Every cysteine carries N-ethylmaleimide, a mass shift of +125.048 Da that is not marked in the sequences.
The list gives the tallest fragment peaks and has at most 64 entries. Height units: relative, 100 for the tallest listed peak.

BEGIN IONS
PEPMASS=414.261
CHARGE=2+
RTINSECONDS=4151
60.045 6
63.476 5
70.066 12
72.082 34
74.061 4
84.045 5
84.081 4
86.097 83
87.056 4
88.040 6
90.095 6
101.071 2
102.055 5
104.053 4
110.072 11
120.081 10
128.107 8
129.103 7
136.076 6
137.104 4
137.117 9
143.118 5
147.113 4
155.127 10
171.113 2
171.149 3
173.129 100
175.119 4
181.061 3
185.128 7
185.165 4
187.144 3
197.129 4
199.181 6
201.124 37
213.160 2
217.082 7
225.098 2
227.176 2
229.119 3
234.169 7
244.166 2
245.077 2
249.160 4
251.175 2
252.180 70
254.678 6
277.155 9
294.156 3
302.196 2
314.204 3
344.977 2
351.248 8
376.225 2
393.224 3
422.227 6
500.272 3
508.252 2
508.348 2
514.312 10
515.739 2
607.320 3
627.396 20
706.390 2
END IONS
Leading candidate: SLLYVPK(+8) - high
Modified residues: a heavy SILAC label on K7 | Chemical formula: C34[13C]6H66N6[15N]2O10 | Theoretical neutral mass: 826.5044 Da | Share of listed intensity explained: 71% | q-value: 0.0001 | Protein's organism: Drosophila melanogaster | Precursor neutral mass: 826.507 Da
Peak assignments: a1 at 60.045, Imm-P at 70.066, Imm-V at 72.082, Imm-L/I at 86.097, Imm-Y at 136.076, y1-H2O at 137.117, y1 at 155.127, a2 at 173.129, internal VP at 197.129, internal LL-CO at 199.181, b2 at 201.124, internal LL at 227.176, y2-H2O at 234.169, internal LY-CO at 249.160, y2 at 252.180, internal LY at 277.155, b3 at 314.204, y3 at 351.248, internal LYV at 376.225, y4 at 514.312, y5 at 627.396

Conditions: Organism of origin: Drosophila melanogaster. Conditions of this sample: strain: S2R+; material: cells; silac mix: Hakai knockdown (heavy) vs lacZ control knockdown (light), forward. Digest: trypsin. Instrument = Q Exactive Plus; fragmentation = HCD.